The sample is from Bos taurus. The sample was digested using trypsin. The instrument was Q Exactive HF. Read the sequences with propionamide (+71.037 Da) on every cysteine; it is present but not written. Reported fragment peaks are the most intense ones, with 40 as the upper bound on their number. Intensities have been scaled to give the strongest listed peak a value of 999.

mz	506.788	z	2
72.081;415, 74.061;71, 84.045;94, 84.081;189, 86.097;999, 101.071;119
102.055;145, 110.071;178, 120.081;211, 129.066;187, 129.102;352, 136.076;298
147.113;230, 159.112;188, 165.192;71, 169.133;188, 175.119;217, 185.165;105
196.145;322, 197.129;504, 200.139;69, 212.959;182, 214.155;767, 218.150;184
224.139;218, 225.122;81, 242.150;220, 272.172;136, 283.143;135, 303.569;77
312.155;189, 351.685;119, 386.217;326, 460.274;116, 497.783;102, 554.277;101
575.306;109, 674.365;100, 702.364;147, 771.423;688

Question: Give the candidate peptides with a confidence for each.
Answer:
  QIPVDLEAK (confidence 99%)

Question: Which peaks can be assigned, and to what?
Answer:
- imm. V, 72.081
- imm. E-18, 84.045
- imm. K-17, 84.081
- imm. L/I, 86.097
- a1, 101.071
- imm. E, 102.055
- y1-18, 129.102
- y1, 147.113
- int PV-28, 169.133
- int PV, 197.129
- y2-18, 200.139
- a2, 214.155
- y2, 218.150
- b2-18, 224.139
- b2-17, 225.122
- b2, 242.150
- int PVD, 312.155
- y7^2, 386.217
- y4, 460.274
- prec-18^2, 497.783
- y5, 575.306
- y6, 674.365
- y7, 771.423

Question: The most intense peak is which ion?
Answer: The peak at m/z 86.097 is the ion imm. L/I, which here means the immonium ion of leucine or isoleucine.

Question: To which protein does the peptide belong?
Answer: Utrophin (UTRN, A0AAA9TJR2), residues 686 to 694.